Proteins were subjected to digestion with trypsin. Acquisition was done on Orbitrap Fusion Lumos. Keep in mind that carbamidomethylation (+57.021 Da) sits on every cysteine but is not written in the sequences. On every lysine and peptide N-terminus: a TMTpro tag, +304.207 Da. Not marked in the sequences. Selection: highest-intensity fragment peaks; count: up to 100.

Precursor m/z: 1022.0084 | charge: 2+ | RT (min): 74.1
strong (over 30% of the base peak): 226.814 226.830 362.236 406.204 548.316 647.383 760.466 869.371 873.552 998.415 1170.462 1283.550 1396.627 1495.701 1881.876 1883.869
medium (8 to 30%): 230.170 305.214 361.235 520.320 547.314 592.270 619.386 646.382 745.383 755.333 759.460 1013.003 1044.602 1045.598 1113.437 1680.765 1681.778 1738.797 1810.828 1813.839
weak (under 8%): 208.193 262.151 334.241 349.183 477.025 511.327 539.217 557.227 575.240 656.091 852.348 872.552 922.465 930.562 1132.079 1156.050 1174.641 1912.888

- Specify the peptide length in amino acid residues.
  16 residues long.

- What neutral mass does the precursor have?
  With 1.00728 as the proton mass, (m/z − 1.00728) × 2 = 2042.002 Da.

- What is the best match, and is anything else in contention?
  GWVIIGDENYGEGSSR
How sure: 99%
Competing matches: none

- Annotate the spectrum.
  y2 at 262.151 | whole tag at 305.214 | a1 at 334.241 | y3 at 349.183 | b1 at 362.236 | y4 at 406.204 | a2 at 520.320 | b2 at 548.316 | y10^2 at 557.227 | y6-NH3 at 575.240 | y6 at 592.270 | a3 at 619.386 | b3 at 647.383 | y7 at 755.333 | b4 at 760.466 | y8-NH3 at 852.348 | y8 at 869.371 | b5 at 873.552 | y9 at 998.415 | parent-H2O^2 at 1013.003 | b7 at 1045.598 | y10 at 1113.437 | y11 at 1170.462 | b8 at 1174.641 | y12 at 1283.550 | y13 at 1396.627 | y14 at 1495.701 | y15 at 1681.778

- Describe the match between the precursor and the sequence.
  That is an error of -0.4 ppm, since the calculated m/z is 1022.0088.

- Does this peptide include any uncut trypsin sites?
  Missed cleavages: none.